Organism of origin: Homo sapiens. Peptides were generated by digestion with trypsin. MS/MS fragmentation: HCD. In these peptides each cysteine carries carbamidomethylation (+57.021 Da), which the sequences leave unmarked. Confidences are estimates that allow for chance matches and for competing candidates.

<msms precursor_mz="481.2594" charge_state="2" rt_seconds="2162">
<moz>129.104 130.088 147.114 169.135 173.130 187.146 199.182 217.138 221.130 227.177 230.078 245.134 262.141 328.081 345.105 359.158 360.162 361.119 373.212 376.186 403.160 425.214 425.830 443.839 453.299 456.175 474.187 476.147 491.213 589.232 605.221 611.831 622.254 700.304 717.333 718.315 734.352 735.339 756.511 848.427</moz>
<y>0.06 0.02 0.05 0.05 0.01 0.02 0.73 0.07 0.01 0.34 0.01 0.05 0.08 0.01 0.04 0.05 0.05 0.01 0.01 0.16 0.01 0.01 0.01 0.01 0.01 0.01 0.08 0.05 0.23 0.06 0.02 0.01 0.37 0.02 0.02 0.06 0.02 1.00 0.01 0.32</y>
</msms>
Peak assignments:
| m/z | ion |
|---|---|
| 129.104 | y1-H2O |
| 130.088 | y1-NH3 |
| 147.114 | y1 |
| 199.182 | a2 |
| 217.138 | internal LM-CO |
| 227.177 | b2 |
| 230.078 | internal DN |
| 245.134 | internal LM |
| 262.141 | y2 |
| 345.105 | internal DNN[+0.9840] |
| 359.158 | y3-NH3 |
| 360.162 | internal LMD |
| 361.119 | internal MDN |
| 376.186 | y3 |
| 474.187 | y4-NH3 |
| 476.147 | internal MDNN[+0.9840] |
| 491.213 | y4 |
| 622.254 | y5 |
| 717.333 | y6-H2O |
| 718.315 | y6-NH3 |
| 735.339 | y6 |
| 848.427 | y7 |
Putative peptide: ILLMDNN[+0.9840]K [99%]
Modified residues: deamidation on N7 | Molecular formula: C41H72N10O14S | Theoretical neutral mass: 960.4950 Da | Mass error: +9.6 ppm | Share of listed intensity explained: 92% | Bond coverage: 7 of 7 | Protein: Leucine-rich repeat transmembrane neuronal protein 2 (LRRTM2, O43300) | Position in protein: 281-288 | Organism: Homo sapiens | Neutral mass: 960.504 Da | Order not shown by the fragments: none